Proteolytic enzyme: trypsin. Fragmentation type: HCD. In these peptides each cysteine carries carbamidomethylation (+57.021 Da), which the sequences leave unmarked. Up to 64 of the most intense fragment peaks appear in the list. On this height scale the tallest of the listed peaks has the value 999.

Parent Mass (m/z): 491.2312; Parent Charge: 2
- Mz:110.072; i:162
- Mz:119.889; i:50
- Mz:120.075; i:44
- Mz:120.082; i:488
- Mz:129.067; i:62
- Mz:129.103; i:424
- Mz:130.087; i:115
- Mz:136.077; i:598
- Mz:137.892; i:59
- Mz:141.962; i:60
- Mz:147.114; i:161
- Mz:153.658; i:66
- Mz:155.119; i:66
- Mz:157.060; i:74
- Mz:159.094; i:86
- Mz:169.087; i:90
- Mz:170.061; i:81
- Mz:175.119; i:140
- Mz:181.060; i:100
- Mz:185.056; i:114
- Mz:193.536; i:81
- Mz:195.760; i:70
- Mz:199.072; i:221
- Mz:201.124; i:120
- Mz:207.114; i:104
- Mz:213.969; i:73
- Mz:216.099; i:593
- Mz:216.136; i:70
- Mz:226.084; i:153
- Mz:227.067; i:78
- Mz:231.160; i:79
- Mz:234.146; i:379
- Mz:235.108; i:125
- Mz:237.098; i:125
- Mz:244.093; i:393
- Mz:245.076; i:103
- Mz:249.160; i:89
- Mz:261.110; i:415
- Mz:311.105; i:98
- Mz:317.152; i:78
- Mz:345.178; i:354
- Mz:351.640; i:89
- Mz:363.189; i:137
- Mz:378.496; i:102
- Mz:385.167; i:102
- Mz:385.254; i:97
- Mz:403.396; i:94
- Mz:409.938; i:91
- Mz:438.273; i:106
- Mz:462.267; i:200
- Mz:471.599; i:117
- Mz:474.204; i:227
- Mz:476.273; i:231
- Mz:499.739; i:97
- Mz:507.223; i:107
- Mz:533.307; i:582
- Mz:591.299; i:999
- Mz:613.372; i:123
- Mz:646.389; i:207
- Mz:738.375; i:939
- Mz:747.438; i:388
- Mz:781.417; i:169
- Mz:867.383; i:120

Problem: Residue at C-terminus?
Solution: Lysine, i.e. K.

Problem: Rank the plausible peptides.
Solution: NEFN[+0.9840]LESK, probability 0.99

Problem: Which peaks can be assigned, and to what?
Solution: 120.082 is F immonium | 129.103 is y1-H2O+ | 130.087 is y1-NH3+ | 147.114 is y1+ | 216.099 is a2+ | 216.136 is y2-H2O+ | 226.084 is b2-H2O+ | 227.067 is b2-NH3+ | 234.146 is y2+ | 244.093 is b2+ | 345.178 is y3-H2O+ | 363.189 is y3+ | 476.273 is y4+ | 591.299 is y5+ | 738.375 is y6+

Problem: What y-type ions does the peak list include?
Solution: y1, y2, y3, y4, y5 and y6.

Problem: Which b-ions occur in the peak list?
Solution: b2.

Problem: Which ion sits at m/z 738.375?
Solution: The ion y6+ accounts for m/z 738.375: the last 6 residues (FNLESK), charge 1+.

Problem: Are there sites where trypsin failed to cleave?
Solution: The peptide contains none.